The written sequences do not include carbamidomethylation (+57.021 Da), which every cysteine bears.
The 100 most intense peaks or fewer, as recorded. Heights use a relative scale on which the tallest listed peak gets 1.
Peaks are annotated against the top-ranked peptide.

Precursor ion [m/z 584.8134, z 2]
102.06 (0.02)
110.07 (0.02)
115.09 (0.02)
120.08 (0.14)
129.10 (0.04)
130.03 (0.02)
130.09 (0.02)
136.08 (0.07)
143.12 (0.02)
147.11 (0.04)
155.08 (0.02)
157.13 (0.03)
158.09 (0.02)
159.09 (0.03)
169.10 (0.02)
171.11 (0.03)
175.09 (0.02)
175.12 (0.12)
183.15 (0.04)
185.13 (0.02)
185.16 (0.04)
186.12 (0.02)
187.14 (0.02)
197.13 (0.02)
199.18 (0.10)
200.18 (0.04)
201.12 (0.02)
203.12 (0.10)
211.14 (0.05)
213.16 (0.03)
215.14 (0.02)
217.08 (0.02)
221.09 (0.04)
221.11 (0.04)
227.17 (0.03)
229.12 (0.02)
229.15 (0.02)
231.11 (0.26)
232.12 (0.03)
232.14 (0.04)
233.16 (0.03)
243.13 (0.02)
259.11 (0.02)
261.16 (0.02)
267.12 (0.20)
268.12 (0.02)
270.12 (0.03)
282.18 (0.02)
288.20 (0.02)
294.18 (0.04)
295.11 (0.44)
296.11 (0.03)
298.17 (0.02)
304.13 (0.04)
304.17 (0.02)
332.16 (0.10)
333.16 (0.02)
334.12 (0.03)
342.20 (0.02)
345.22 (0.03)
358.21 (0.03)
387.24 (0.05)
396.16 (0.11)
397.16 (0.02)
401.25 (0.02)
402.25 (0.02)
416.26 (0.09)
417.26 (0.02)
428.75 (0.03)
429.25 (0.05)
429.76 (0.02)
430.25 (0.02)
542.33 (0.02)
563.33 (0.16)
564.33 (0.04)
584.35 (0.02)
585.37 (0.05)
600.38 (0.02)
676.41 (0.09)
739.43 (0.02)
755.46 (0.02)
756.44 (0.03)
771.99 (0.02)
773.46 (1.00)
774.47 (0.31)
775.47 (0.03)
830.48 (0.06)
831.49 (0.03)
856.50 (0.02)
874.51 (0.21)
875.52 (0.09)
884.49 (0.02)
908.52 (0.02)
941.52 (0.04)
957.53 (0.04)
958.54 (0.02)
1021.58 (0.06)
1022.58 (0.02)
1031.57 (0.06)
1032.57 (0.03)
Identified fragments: imm F (120.08), int(LG-CO) (143.12), int(AL-CO) (157.13), y1-NH3 (158.09), int(LG) (171.11), y1 (175.12), int(PL-CO) (183.15), int(AL) (185.13), int(PL) (211.14), b2-CH4SO (231.11), b2-CH4SO isotope (232.12), y2 (232.14), int(LF-CO) (233.16), int(LF) (261.16), a2 (267.12), a2 isotope (268.12), b2 (295.11), b2 isotope (296.11), b3-CH4SO (332.16), b3-CH4SO isotope (333.16), y3 (345.22), int(PLF) (358.21), y7++ (387.24), b3 (396.16), b3 isotope (397.16), y4 (416.26), y4 isotope (417.26), y8-H2O++ (428.75), y8-NH3++ (429.25), int(PLFAL) (542.33), y5 (563.33), y5 isotope (564.33), y6 (676.41), y7-NH3 (756.44), y7 (773.46), y7 isotope (774.47), y7 2nd isotope (775.47), y8-H2O (856.50), y8 (874.51), y8 isotope (875.52), y9 (1021.58), y9 isotope (1022.58)
Peptide: M[Oxidation]FTPLFALGR, secure
Modified residues: oxidation on M1
Molecular formula: C55H85N13O13S
Calculated monoisotopic mass: 1167.6111 Da
Mass error: +1.0 ppm
Bonds covered: 9 of 9
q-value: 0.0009
Neutral mass: 1167.612 Da
Residues whose order the peaks leave open: none

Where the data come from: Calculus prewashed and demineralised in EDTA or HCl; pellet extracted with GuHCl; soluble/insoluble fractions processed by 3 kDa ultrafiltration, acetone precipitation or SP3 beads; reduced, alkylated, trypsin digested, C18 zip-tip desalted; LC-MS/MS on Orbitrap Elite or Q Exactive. Sample details: organism: Homo sapiens; material: ancient dental calculus; protein fraction: insoluble (GuHCl). Enzymatic digestion was performed using trypsin.